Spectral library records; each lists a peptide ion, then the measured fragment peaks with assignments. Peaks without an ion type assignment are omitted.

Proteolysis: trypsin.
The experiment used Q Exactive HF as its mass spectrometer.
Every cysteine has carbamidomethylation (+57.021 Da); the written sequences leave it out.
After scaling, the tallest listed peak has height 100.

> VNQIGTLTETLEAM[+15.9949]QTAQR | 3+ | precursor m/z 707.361
175.118 41 y1
187.143 9 int. TL-CO
214.118 42 b2
215.138 10 int. TL
243.108 11 int. NQ
303.176 18 y2
342.176 97 b3
374.213 48 y3
455.259 24 b4
475.260 57 y4
603.319 64 y5
686.357 20 y6-CH4SO
750.354 58 y6
757.393 47 y7-CH4SO
821.391 97 y7
886.435 49 y8-CH4SO
950.431 100 y8
1063.515 19 y9
1164.559 12 y10
ID confidence: 0.99